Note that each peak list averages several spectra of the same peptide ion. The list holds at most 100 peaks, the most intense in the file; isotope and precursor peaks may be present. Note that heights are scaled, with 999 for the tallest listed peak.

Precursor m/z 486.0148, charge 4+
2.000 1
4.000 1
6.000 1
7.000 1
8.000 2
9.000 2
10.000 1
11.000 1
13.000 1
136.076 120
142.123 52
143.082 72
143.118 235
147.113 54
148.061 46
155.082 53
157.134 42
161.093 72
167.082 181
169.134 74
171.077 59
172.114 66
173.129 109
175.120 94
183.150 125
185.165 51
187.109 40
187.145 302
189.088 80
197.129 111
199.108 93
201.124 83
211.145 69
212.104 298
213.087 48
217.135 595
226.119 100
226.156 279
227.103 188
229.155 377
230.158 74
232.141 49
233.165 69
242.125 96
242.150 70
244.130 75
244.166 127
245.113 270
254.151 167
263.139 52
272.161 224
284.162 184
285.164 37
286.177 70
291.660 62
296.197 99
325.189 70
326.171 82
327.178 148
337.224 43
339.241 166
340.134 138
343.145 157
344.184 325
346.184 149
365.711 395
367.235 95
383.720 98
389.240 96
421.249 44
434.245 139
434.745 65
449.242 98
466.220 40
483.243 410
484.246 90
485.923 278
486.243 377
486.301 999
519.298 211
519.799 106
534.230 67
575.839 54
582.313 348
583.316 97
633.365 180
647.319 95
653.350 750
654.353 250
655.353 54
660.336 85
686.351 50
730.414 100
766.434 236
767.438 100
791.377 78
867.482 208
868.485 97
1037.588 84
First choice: STIFPNMIGLTIAVHNGR - 0.99
Modified residues: none
Elemental formula: C86H141N25O24S
Backbone bonds with an ion: 13 of 17
Protein: Small ribosomal subunit protein uS19 (rpsS, P0A7U3)
Protein positions: 38-55
Species: Escherichia coli
Peaks accounted for:
- a2, 161.093
- b2-H2O, 171.077
- y1, 175.120
- b2, 189.088
- y2, 232.141
- y4++, 242.125
- internal GLT-H2O, 254.151
- internal GLT, 272.161
- b3-H2O, 284.162
- b3-H2O 13C, 285.164
- internal TIA, 286.177
- y5++, 291.660
- y6++, 327.178
- internal PNM, 343.145
- y3, 346.184
- y7++, 383.720
- a4, 421.249
- y8++, 434.245
- y8++ 13C, 434.745
- b4, 449.242
- y4-NH3, 466.220
- y4, 483.243
- y4 13C, 484.246
- y10++, 519.298
- y10++ 13C, 519.799
- y11++, 575.839
- y5, 582.313
- y5 13C, 583.316
- y6, 653.350
- y6 13C, 654.353
- y6 13C2, 655.353
- b6, 660.336
- y7, 766.434
- y7 13C, 767.438
- b7, 791.377
- y8, 867.482
- y8 13C, 868.485
- y10, 1037.588

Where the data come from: Taxon: Escherichia coli. Method used for fragmentation: HCD.